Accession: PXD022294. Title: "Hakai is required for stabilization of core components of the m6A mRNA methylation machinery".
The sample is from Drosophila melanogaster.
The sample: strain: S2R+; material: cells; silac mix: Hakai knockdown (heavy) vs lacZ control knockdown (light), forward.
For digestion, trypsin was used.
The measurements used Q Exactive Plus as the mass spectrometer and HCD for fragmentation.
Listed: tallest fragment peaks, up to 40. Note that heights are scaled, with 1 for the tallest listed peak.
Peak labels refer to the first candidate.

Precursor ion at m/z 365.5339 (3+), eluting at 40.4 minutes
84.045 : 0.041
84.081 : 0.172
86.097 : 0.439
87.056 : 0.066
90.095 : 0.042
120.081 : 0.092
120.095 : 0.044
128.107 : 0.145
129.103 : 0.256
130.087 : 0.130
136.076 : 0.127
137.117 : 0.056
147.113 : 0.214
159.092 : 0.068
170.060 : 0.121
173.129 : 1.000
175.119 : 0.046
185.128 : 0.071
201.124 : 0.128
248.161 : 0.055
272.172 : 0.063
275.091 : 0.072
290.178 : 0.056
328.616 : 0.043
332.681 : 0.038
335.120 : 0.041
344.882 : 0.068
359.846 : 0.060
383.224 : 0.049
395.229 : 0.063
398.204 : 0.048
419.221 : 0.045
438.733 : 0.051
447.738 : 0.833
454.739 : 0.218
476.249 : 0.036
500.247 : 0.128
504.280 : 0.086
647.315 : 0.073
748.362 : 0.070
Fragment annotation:
- 147.11: y1
- 248.16: y2
- 395.23: y3
- 398.20: y6^2+
- 447.74: y7^2+
- 504.28: y8^2+
- 201.12: b2
- 129.10: y1-H2O
- 130.09: y1-NH3
- 438.73: y7-H2O^2+
- 173.13: a2
- 500.25: int(VRED)
- 84.05: immonium E-H2O
- 84.08: immonium K-NH3
- 86.10: immonium L/I
- 120.08: immonium F
Ranking:
#1 SIVREDFTK 99%
Modifications: none | Formula: C48H79N13O16 | Mass error: +2.8 ppm | Matched intensity: 68% | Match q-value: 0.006 | Protein: GH07286p (Dmel\CG13850, Q9VD14) | Location: 345-353 | Organism: Drosophila melanogaster | Observed mass: 1093.580 Da